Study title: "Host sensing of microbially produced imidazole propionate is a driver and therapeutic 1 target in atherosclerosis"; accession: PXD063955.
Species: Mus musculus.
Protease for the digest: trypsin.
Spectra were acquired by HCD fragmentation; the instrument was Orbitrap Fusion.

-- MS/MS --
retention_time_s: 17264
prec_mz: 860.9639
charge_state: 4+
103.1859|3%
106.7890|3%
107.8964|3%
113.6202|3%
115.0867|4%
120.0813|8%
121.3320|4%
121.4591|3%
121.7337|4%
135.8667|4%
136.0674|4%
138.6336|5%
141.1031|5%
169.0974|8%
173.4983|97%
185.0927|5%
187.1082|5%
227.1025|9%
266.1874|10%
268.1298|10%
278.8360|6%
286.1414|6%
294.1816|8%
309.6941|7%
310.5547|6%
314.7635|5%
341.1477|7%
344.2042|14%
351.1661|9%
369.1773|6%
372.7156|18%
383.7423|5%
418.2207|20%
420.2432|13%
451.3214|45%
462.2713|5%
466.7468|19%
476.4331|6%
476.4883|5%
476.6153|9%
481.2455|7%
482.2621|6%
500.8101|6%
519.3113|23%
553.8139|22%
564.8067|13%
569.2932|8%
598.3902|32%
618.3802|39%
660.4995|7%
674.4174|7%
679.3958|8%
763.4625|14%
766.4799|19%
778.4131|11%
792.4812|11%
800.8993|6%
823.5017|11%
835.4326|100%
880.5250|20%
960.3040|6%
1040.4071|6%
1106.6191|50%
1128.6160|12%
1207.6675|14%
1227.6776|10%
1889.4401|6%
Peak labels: 451.3214 (y1 +K(tmtpro)), 598.3902 (y2 +F), 766.4799 (y4 +PA), 383.7423 (y4^2), 823.5017 (y5 +G), 880.5250 (y6 +G), 1106.6191 (y8 +PE), 553.8139 (y8^2), 1207.6675 (y9 +T), 420.2432 (b1 +(tmtpro)-D), 519.3113 (b2 +V), 618.3802 (b3 +V), 778.4131 (b4 +C(cam)), 835.4326 (b5 +G), 1128.6160 (b8 +PPV), 1227.6776 (b9 +V), 141.1031 (int. PA-CO), 169.0974 (int. PA), 185.0927 (int. SP), 187.1082 (int. VS), 227.1025 (int. PE), 268.1298 (int. PST-H2O), 286.1414 (int. PST), 294.1816 (int. PPV), 341.1477 (int. PEGG), 120.0813 (immonium F)
Peptide matches:
#1 (tmtpro)-DVVC(cam)GPPVVSFSPSTTISVTPEGGPAFK(tmtpro)	very high
Modified residues: a TMTpro tag on the N-terminus, carbamidomethylation on C4 and a TMTpro tag on K28 | Precursor mass error: +2.0 ppm | Intensity explained: 56% | Bonds covered: 14 of 27 | From protein: Secreted CD137 antigen (Tnfrsf9, Q8R037) | Position in protein: 155-182 | Species: Mus musculus | Observed mass: 3439.826 Da